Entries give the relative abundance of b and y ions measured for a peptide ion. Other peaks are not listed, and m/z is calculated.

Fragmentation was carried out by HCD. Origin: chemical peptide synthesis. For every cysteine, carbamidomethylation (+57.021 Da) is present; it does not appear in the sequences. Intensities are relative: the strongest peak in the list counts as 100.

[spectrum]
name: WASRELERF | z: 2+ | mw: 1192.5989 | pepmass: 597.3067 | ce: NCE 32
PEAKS
    mass_to_charge 872.426 intensity 56 assignment b_7
    mass_to_charge 743.383 intensity 13 assignment b_6
    mass_to_charge 693.357 intensity 26 assignment y_5
    mass_to_charge 630.299 intensity 19 assignment b_5
    mass_to_charge 564.314 intensity 18 assignment y_4
    mass_to_charge 514.767 intensity 100 assignment b_8++
    mass_to_charge 504.267 intensity 8 assignment y_8++
    mass_to_charge 501.257 intensity 18 assignment b_4
    mass_to_charge 468.749 intensity 11 assignment y_7++
    mass_to_charge 451.230 intensity 7 assignment y_3
    mass_to_charge 322.187 intensity 44 assignment y_2
    mass_to_charge 258.124 intensity 18 assignment b_2
    mass_to_charge 166.086 intensity 37 assignment y_1

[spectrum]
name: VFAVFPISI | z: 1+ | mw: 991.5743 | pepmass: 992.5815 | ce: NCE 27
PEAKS
    mass_to_charge 774.455 intensity 4 assignment b_7
    mass_to_charge 746.445 intensity 3 assignment y_7
    mass_to_charge 661.371 intensity 9 assignment b_6
    mass_to_charge 576.339 intensity 49 assignment y_5
    mass_to_charge 564.318 intensity 16 assignment b_5
    mass_to_charge 429.271 intensity 100 assignment y_4
    mass_to_charge 417.250 intensity 33 assignment b_4
    mass_to_charge 318.181 intensity 52 assignment b_3
    mass_to_charge 247.144 intensity 10 assignment b_2
    mass_to_charge 219.134 intensity 4 assignment y_2

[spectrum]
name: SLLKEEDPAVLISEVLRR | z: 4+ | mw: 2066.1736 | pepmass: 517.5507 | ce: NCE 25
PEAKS
    mass_to_charge 1082.573 intensity 4 assignment b_10
    mass_to_charge 983.504 intensity 23 assignment b_9
    mass_to_charge 815.415 intensity 42 assignment b_7
    mass_to_charge 813.446 intensity 17 assignment y_14++
    mass_to_charge 748.925 intensity 4 assignment y_13++
    mass_to_charge 700.388 intensity 2 assignment b_6
    mass_to_charge 684.404 intensity 3 assignment y_12++
    mass_to_charge 660.721 intensity 5 assignment y_17+++
    mass_to_charge 626.890 intensity 43 assignment y_11++
    mass_to_charge 623.026 intensity 73 assignment y_16+++
    mass_to_charge 585.332 intensity 13 assignment y_15+++
    mass_to_charge 578.364 intensity 30 assignment y_10++
    mass_to_charge 571.345 intensity 1 assignment b_5
    mass_to_charge 542.846 intensity 100 assignment y_9++
    mass_to_charge 541.790 intensity 5 assignment b_10++
    mass_to_charge 493.311 intensity 92 assignment y_8++
    mass_to_charge 492.256 intensity 9 assignment b_9++
    mass_to_charge 456.737 intensity 23 assignment b_8++
    mass_to_charge 456.605 intensity 1 assignment y_12+++
    mass_to_charge 436.769 intensity 43 assignment y_7++
    mass_to_charge 418.263 intensity 44 assignment y_11+++
    mass_to_charge 408.211 intensity 8 assignment b_7++
    mass_to_charge 380.227 intensity 10 assignment y_6++
    mass_to_charge 362.233 intensity 5 assignment y_9+++
    mass_to_charge 329.210 intensity 1 assignment y_8+++
    mass_to_charge 314.207 intensity 1 assignment b_3
    mass_to_charge 201.123 intensity 17 assignment b_2
    mass_to_charge 175.119 intensity 1 assignment y_1

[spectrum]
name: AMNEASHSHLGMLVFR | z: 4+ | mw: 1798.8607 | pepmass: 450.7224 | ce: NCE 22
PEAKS
    mass_to_charge 799.399 intensity 6 assignment y_14++
    mass_to_charge 742.377 intensity 5 assignment y_13++
    mass_to_charge 722.402 intensity 11 assignment y_6
    mass_to_charge 690.313 intensity 5 assignment b_13++
    mass_to_charge 677.856 intensity 19 assignment y_12++
    mass_to_charge 665.380 intensity 4 assignment y_5
    mass_to_charge 642.338 intensity 13 assignment y_11++
    mass_to_charge 633.771 intensity 5 assignment b_12++
    mass_to_charge 598.821 intensity 2 assignment y_10++
    mass_to_charge 576.948 intensity 38 assignment y_15+++
    mass_to_charge 568.251 intensity 14 assignment b_11++
    mass_to_charge 534.340 intensity 11 assignment y_4
    mass_to_charge 533.268 intensity 100 assignment y_14+++
    mass_to_charge 530.292 intensity 2 assignment y_9++
    mass_to_charge 495.254 intensity 8 assignment y_13+++
    mass_to_charge 486.776 intensity 2 assignment y_8++
    mass_to_charge 483.198 intensity 4 assignment b_9++
    mass_to_charge 452.240 intensity 2 assignment y_12+++
    mass_to_charge 421.256 intensity 15 assignment y_3
    mass_to_charge 418.247 intensity 2 assignment y_7++
    mass_to_charge 379.170 intensity 5 assignment b_11+++
    mass_to_charge 322.187 intensity 10 assignment y_2
    mass_to_charge 203.085 intensity 9 assignment b_2
    mass_to_charge 175.119 intensity 8 assignment y_1

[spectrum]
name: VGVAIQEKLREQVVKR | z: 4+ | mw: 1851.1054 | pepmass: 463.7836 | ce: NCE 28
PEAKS
    mass_to_charge 839.504 intensity 1 assignment b_15++
    mass_to_charge 798.981 intensity 6 assignment y_13++
    mass_to_charge 763.462 intensity 3 assignment y_12++
    mass_to_charge 758.452 intensity 1 assignment y_6
    mass_to_charge 725.922 intensity 1 assignment b_13++
    mass_to_charge 706.920 intensity 9 assignment y_11++
    mass_to_charge 676.388 intensity 1 assignment b_12++
    mass_to_charge 642.891 intensity 4 assignment y_10++
    mass_to_charge 629.409 intensity 1 assignment y_5
    mass_to_charge 585.020 intensity 100 assignment y_15+++
    mass_to_charge 578.370 intensity 3 assignment y_9++
    mass_to_charge 566.012 intensity 27 assignment y_14+++
    mass_to_charge 560.005 intensity 1 assignment b_15+++
    mass_to_charge 532.990 intensity 32 assignment y_13+++
    mass_to_charge 514.322 intensity 2 assignment y_8++
    mass_to_charge 509.311 intensity 9 assignment y_12+++
    mass_to_charge 501.351 intensity 1 assignment y_4
    mass_to_charge 471.616 intensity 2 assignment y_11+++
    mass_to_charge 457.780 intensity 1 assignment y_7++
    mass_to_charge 428.930 intensity 1 assignment y_10+++
    mass_to_charge 402.282 intensity 1 assignment y_3
    mass_to_charge 385.916 intensity 1 assignment y_9+++
    mass_to_charge 327.203 intensity 1 assignment b_4
    mass_to_charge 315.208 intensity 1 assignment y_5++
    mass_to_charge 303.214 intensity 1 assignment y_2
    mass_to_charge 256.166 intensity 1 assignment b_3
    mass_to_charge 175.119 intensity 2 assignment y_1
    mass_to_charge 157.097 intensity 6 assignment b_2

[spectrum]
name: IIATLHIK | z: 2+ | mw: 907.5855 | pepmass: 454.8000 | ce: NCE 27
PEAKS
    mass_to_charge 795.509 intensity 15 assignment y_7
    mass_to_charge 762.487 intensity 1 assignment b_7
    mass_to_charge 682.425 intensity 100 assignment y_6
    mass_to_charge 649.403 intensity 2 assignment b_6
    mass_to_charge 611.388 intensity 10 assignment y_5
    mass_to_charge 510.340 intensity 3 assignment y_4
    mass_to_charge 399.260 intensity 1 assignment b_4
    mass_to_charge 398.258 intensity 6 assignment y_7++
    mass_to_charge 397.256 intensity 5 assignment y_3
    mass_to_charge 341.716 intensity 2 assignment y_6++
    mass_to_charge 306.197 intensity 1 assignment y_5++
    mass_to_charge 298.213 intensity 2 assignment b_3
    mass_to_charge 260.197 intensity 2 assignment y_2
    mass_to_charge 227.175 intensity 22 assignment b_2
    mass_to_charge 147.113 intensity 1 assignment y_1

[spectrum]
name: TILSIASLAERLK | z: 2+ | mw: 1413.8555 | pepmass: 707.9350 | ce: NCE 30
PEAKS
    mass_to_charge 1200.731 intensity 28 assignment y_11
    mass_to_charge 1087.647 intensity 56 assignment y_10
    mass_to_charge 1000.615 intensity 32 assignment y_9
    mass_to_charge 887.531 intensity 100 assignment y_8
    mass_to_charge 816.494 intensity 63 assignment y_7
    mass_to_charge 616.378 intensity 25 assignment y_5
    mass_to_charge 600.869 intensity 53 assignment y_11++
    mass_to_charge 415.255 intensity 21 assignment b_4
    mass_to_charge 328.223 intensity 22 assignment b_3
    mass_to_charge 215.139 intensity 70 assignment b_2
    mass_to_charge 147.113 intensity 26 assignment y_1

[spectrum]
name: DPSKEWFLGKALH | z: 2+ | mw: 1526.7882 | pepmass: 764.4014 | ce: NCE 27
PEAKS
    mass_to_charge 1372.726 intensity 8 assignment b_12
    mass_to_charge 1259.642 intensity 2 assignment b_11
    mass_to_charge 1188.605 intensity 3 assignment b_10
    mass_to_charge 1100.589 intensity 11 assignment y_9
    mass_to_charge 1003.488 intensity 4 assignment b_8
    mass_to_charge 971.546 intensity 10 assignment y_8
    mass_to_charge 890.404 intensity 3 assignment b_7
    mass_to_charge 785.467 intensity 10 assignment y_7
    mass_to_charge 743.336 intensity 4 assignment b_6
    mass_to_charge 706.888 intensity 100 assignment y_12++
    mass_to_charge 686.867 intensity 4 assignment b_12++
    mass_to_charge 658.362 intensity 11 assignment y_11++
    mass_to_charge 638.398 intensity 7 assignment y_6
    mass_to_charge 630.325 intensity 4 assignment b_11++
    mass_to_charge 614.846 intensity 8 assignment y_10++
    mass_to_charge 557.257 intensity 7 assignment b_5
    mass_to_charge 525.314 intensity 9 assignment y_5
    mass_to_charge 428.214 intensity 4 assignment b_4
    mass_to_charge 340.198 intensity 5 assignment y_3
    mass_to_charge 300.119 intensity 5 assignment b_3
    mass_to_charge 269.161 intensity 9 assignment y_2
    mass_to_charge 213.087 intensity 3 assignment b_2
    mass_to_charge 156.077 intensity 49 assignment y_1

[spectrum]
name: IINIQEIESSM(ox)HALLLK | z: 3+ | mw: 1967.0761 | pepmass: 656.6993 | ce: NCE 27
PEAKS
    mass_to_charge 1595.810 intensity 2 assignment b_14
    mass_to_charge 1514.788 intensity 1 assignment y_13
    mass_to_charge 1482.726 intensity 3 assignment b_13
    mass_to_charge 1386.730 intensity 5 assignment y_12
    mass_to_charge 1257.687 intensity 6 assignment y_11
    mass_to_charge 1144.603 intensity 12 assignment y_10
    mass_to_charge 1127.594 intensity 2 assignment b_10
    mass_to_charge 1015.560 intensity 9 assignment y_9
    mass_to_charge 928.003 intensity 17 assignment y_16++
    mass_to_charge 871.461 intensity 100 assignment y_15++
    mass_to_charge 854.951 intensity 2 assignment b_15++
    mass_to_charge 841.496 intensity 2 assignment y_7
    mass_to_charge 814.440 intensity 22 assignment y_14++
    mass_to_charge 798.409 intensity 2 assignment b_14++
    mass_to_charge 757.898 intensity 33 assignment y_13++
    mass_to_charge 741.867 intensity 3 assignment b_13++
    mass_to_charge 711.404 intensity 2 assignment b_6
    mass_to_charge 693.869 intensity 13 assignment y_12++
    mass_to_charge 629.347 intensity 9 assignment y_11++
    mass_to_charge 582.361 intensity 1 assignment b_5
    mass_to_charge 572.805 intensity 4 assignment y_10++
    mass_to_charge 557.402 intensity 3 assignment y_5
    mass_to_charge 508.284 intensity 3 assignment y_9++
    mass_to_charge 486.365 intensity 4 assignment y_4
    mass_to_charge 464.768 intensity 1 assignment y_8++
    mass_to_charge 454.302 intensity 5 assignment b_4
    mass_to_charge 373.281 intensity 6 assignment y_3
    mass_to_charge 347.734 intensity 1 assignment y_6++
    mass_to_charge 341.218 intensity 27 assignment b_3
    mass_to_charge 260.197 intensity 8 assignment y_2
    mass_to_charge 227.175 intensity 32 assignment b_2
    mass_to_charge 147.113 intensity 7 assignment y_1